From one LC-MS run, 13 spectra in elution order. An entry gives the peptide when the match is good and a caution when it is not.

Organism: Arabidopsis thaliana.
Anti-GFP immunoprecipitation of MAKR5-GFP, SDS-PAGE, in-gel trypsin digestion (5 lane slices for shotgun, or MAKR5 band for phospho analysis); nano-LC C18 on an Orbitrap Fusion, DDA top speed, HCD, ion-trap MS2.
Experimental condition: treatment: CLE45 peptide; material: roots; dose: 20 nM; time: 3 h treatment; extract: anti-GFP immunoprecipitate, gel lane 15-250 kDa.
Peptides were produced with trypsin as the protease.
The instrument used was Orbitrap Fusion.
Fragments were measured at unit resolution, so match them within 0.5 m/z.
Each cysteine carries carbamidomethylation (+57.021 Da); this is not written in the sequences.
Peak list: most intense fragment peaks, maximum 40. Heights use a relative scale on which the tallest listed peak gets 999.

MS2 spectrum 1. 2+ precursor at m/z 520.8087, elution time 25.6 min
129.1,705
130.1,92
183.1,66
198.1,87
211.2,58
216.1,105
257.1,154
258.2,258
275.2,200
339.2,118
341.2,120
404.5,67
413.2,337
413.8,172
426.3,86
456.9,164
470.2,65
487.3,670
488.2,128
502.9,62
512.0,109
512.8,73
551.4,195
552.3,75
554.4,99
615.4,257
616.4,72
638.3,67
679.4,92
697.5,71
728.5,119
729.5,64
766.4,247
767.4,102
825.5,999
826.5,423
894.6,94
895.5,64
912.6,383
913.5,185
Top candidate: KSPLKPDQK
Certainty: 99%
Elemental formula: C46H81N13O14
Matched intensity: 81%
Cleavages seen: 7 of 8
Measured neutral mass: 1039.603 Da
Fragment matches: y_1-18 at 129.1; b_2-18 at 198.1; b_2 at 216.1; y_2-18 at 257.1; y_2-17 at 258.2; y_2 at 275.2; y_7(2+) at 413.2; b_4 at 426.3; y_8(2+) at 456.9; y_4-17 at 470.2; y_4 at 487.3; y_4 13C at 488.2; precursor-18(2+) at 512.0; b_5 at 554.4; y_5 at 615.4; y_5 13C at 616.4; y_6 at 728.5; y_6 13C at 729.5; b_7 at 766.4; b_7 13C at 767.4; y_7 at 825.5; y_7 13C at 826.5; b_8 at 894.6; y_8 at 912.6; y_8 13C at 913.5

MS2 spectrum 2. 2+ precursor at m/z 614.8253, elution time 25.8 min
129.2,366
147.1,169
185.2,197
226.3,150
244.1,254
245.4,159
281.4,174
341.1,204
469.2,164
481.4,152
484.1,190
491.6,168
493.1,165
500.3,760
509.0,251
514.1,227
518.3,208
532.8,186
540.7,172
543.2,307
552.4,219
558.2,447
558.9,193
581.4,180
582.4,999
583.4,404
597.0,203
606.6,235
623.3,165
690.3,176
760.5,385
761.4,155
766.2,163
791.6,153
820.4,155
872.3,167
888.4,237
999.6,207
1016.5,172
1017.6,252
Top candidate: IVQQHANQYK
Certainty: 99%
Elemental formula: C54H85N17O16
Matched intensity: 35%
Cleavages seen: 8 of 9
Measured neutral mass: 1227.636 Da
Fragment matches: y_1-18 at 129.2; y_1 at 147.1; a_2 at 185.2; b_3 at 341.1; b_4 at 469.2; y_8(2+) at 509.0; y_4 at 552.4; y_9(2+) at 558.2; y_5 at 623.3; y_6 at 760.5; y_6 13C at 761.4; b_7 at 791.6; y_7 at 888.4; y_8-17 at 999.6; y_8 at 1016.5

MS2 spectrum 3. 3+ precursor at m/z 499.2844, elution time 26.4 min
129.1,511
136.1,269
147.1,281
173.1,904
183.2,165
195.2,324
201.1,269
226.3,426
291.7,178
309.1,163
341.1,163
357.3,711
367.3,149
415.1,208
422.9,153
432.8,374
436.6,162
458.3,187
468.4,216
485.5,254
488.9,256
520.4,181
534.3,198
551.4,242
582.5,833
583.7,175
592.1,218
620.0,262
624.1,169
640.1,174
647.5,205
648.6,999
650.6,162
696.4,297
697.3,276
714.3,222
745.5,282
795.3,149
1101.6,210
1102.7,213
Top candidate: TVGHNNKYPKPIK
Certainty: 99%
Elemental formula: C68H110N20O18
Matched intensity: 59%
Cleavages seen: 7 of 12
Measured neutral mass: 1494.831 Da
Fragment matches: y_1-18 at 129.1; imm. Y at 136.1; y_1 at 147.1; a_2 at 173.1; b_2-18 at 183.2; b_2 at 201.1; y_3 at 357.3; b_7-18(2+) at 367.3; y_11(3+) at 432.8; y_4-17 at 468.4; y_4 or y_8-18(2+) at 485.5; y_9(2+) at 551.4; y_5 at 582.5; y_10(2+) at 620.0; y_11(2+) at 648.6; y_6 at 745.5; y_9 at 1101.6

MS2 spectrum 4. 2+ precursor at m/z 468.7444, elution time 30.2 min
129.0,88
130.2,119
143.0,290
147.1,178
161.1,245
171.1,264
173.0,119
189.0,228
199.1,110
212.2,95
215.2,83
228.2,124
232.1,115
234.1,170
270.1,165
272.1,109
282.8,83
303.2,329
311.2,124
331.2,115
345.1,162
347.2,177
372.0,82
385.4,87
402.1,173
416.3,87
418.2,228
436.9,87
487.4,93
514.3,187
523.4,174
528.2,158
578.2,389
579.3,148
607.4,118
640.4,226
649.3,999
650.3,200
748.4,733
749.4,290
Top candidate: STVACALSK
Certainty: 99%
Elemental formula: C38H69N11O14S
Matched intensity: 58%
Cleavages seen: 7 of 8
Measured neutral mass: 935.474 Da
Fragment matches: y_1-18 at 129.0; y_1 at 147.1; a_2 at 161.1; b_2-18 at 171.1; b_2 at 189.0; y_2 at 234.1; b_3-18 at 270.1; a_4 at 331.2; y_3 at 347.2; y_4 at 418.2; y_5 at 578.2; y_5 13C at 579.3; y_6 at 649.3; y_6 13C at 650.3; y_7 at 748.4; y_7 13C at 749.4

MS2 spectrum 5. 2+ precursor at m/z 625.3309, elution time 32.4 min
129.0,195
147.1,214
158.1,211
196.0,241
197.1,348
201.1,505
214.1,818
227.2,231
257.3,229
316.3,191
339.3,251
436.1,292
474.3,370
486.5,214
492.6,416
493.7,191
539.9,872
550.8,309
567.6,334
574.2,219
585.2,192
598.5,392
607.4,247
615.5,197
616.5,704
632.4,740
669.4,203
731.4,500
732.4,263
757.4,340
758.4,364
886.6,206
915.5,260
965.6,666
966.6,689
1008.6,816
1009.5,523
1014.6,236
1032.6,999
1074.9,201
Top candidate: QIGGYVSNNVAK
Certainty: 90%
Elemental formula: C54H88N16O18
Matched intensity: 44%
Cleavages seen: 5 of 11
Measured neutral mass: 1248.647 Da
Fragment matches: y_1-18 at 129.0; y_1 at 147.1; a_2 at 214.1; b_4-17 at 339.3; y_6-17 at 615.5; precursor-18(2+) at 616.5; y_6 at 632.4; y_7 at 731.4; y_7 13C at 732.4; b_9-18 at 915.5; y_10 at 1008.6; y_10 13C at 1009.5; b_10-18 at 1014.6; b_10 at 1032.6

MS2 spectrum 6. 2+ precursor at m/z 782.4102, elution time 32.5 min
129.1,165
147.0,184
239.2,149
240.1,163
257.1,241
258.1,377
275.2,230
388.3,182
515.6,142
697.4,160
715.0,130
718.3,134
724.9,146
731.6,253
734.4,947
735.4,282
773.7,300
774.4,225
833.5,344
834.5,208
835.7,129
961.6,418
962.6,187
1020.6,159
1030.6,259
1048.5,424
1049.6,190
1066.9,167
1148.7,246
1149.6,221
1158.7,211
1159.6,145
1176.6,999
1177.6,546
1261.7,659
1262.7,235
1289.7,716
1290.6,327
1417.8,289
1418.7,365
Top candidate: VREFSDVQSQIQK
Certainty: 99%
Elemental formula: C67H110N20O23
Matched intensity: 65%
Cleavages seen: 7 of 12
Measured neutral mass: 1562.806 Da
Fragment matches: b_2-17 at 239.2; y_2 at 275.2; y_3 at 388.3; y_6 at 731.6; b_6 at 734.4; b_6 13C at 735.4; precursor-18(2+) at 773.7; b_7 at 833.5; b_7 13C at 834.5; b_8 at 961.6; b_8 13C at 962.6; b_9-18 at 1030.6; b_9 at 1048.5; b_9 13C at 1049.6; a_10 at 1148.7; b_10-18 at 1158.7; b_10 at 1176.6; b_10 13C at 1177.6; b_11 at 1289.7; b_11 13C at 1290.6; b_12 at 1417.8

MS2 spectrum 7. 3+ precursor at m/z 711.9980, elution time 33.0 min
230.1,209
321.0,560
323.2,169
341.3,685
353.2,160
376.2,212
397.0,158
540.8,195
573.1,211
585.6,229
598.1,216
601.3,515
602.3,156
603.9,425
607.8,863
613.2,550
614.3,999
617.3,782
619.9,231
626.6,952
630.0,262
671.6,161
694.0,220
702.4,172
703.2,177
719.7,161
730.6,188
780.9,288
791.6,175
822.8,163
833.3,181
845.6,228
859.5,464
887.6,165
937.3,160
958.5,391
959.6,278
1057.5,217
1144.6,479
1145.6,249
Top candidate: NDNTESESLSVVEEPKNDK
Certainty: 99%
Elemental formula: C86H140N24O39
Matched intensity: 35%
Cleavages seen: 11 of 18
Measured neutral mass: 2132.972 Da
Fragment matches: b_2 at 230.1; y_9(3+) at 353.2; y_3 at 376.2; y_10(2+) at 573.1; y_5 at 601.3; y_5 13C at 602.3; b_13-18(2+) at 694.0; b_13(2+) at 703.2; y_14(2+) at 780.9; y_15(2+) at 845.6; y_7 at 859.5; b_17(2+) at 937.3; y_8 at 958.5; y_8 13C at 959.6; y_9 at 1057.5; y_10 at 1144.6; y_10 13C at 1145.6

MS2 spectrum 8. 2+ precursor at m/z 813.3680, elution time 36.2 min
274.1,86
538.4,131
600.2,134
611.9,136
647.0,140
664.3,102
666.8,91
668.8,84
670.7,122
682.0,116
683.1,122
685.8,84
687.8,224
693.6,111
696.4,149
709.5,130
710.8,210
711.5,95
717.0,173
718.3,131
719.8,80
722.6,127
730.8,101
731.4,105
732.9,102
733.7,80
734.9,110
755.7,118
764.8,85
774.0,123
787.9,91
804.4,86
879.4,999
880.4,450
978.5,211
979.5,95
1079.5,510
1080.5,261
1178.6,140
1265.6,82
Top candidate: SGESSVTVPEDESFR
Certainty: 99%
Elemental formula: C67H104N18O29
Matched intensity: 47%
Cleavages seen: 7 of 14
Measured neutral mass: 1624.721 Da
Fragment matches: b_3 at 274.1; y_4 at 538.4; precursor-18(2+) at 804.4; y_7 at 879.4; y_7 13C at 880.4; y_8 at 978.5; y_8 13C at 979.5; y_9 at 1079.5; y_9 13C at 1080.5; y_10 at 1178.6; y_11 at 1265.6

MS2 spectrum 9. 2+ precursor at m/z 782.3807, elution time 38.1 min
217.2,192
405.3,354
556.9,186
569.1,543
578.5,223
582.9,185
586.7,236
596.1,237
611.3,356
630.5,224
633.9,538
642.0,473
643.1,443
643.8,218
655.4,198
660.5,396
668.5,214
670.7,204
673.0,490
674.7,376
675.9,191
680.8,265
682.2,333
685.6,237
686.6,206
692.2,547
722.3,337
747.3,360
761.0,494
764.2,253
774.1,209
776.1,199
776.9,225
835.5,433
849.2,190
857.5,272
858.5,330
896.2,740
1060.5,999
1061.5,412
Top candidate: EKFVPFGGPSGGDGGR
Certainty: 60%
Alternative assignments: anything else, probability 40%
Measured neutral mass: 1562.747 Da
Fragment matches: b_3 at 405.3; y_12 at 1060.5; y_12 13C at 1061.5

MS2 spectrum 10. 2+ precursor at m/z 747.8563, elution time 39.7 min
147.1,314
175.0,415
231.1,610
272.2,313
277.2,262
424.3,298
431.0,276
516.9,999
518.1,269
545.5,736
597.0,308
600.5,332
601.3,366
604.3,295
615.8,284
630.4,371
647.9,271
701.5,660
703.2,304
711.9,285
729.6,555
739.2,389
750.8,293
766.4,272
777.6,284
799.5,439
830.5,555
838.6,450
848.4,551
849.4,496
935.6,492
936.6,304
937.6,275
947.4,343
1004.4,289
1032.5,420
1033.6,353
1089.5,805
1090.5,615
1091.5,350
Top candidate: TEEMGVAFHQFAK
Certainty: 99%
Elemental formula: C67H99N17O20S
Matched intensity: 19%
Cleavages seen: 7 of 12
Measured neutral mass: 1493.698 Da
Fragment matches: y_1 at 147.1; b_2 at 231.1; y_5 at 630.4; precursor-18(2+) at 739.2; y_6 at 777.6; y_7 at 848.4; y_8 at 947.4; y_9 at 1004.4

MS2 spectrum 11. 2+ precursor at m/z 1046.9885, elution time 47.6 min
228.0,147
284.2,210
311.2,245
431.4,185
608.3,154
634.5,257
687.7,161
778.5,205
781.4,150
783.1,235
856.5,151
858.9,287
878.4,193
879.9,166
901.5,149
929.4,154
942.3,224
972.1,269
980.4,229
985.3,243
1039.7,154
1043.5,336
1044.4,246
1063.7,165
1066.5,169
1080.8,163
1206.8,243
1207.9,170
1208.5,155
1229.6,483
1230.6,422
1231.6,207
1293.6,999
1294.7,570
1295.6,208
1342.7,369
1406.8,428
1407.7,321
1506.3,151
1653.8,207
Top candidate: MGSTPNVISYTALM[Oxidation]ESYGR
Certainty: 90%
Elemental formula: C89H141N23O31S2
Matched intensity: 38%
Cleavages seen: 6 of 18
Measured neutral mass: 2091.962 Da
Fragment matches: y_15(2+) at 858.9; y_8 at 942.3; y_9 at 1043.5; y_9 13C at 1044.4; y_10 at 1206.8; y_10 13C at 1207.9; y_11 at 1293.6; y_11 13C at 1294.7; y_12 at 1406.8; y_12 13C at 1407.7

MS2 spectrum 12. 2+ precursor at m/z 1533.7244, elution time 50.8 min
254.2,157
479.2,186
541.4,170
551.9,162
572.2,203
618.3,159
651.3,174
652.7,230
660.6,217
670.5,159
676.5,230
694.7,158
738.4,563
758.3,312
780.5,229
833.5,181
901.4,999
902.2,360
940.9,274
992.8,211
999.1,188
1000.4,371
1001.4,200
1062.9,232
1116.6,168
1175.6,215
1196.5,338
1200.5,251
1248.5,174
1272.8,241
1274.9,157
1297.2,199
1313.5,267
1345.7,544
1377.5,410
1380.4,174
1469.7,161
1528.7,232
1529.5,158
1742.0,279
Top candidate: VFTGTSLYAGESLPDSQLSLVYSGDCGSR
Certainty: 90%
Elemental formula: C132H204N34O48S
Matched intensity: 37%
Cleavages seen: 8 of 28
Measured neutral mass: 3065.434 Da
Fragment matches: y_4 at 479.2; y_6 at 651.3; y_7 at 738.4; y_8 at 901.4; y_8 13C at 902.2; y_9 at 1000.4; y_9 13C at 1001.4; y_11 at 1200.5; y_12 at 1313.5; y_14 at 1528.7; y_14 13C at 1529.5

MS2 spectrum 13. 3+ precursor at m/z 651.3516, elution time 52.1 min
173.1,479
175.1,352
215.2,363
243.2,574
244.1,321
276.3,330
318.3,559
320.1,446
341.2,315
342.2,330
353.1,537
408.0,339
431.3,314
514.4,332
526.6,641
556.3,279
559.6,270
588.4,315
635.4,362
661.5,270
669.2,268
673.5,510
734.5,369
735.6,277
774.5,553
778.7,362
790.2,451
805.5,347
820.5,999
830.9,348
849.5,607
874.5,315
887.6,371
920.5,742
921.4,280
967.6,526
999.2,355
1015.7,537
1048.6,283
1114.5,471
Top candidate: LEVYGVTAAQADVEVLFK
Certainty: 90%
Elemental formula: C90H142N20O28
Matched intensity: 22%
Cleavages seen: 7 of 17
Measured neutral mass: 1951.033 Da
Fragment matches: a_2 at 215.2; b_2 at 243.2; y_5(2+) at 318.3; b_3 at 342.2; y_5 at 635.4; b_6 at 661.5; y_6 at 734.5; y_7 at 849.5; y_9 at 1048.6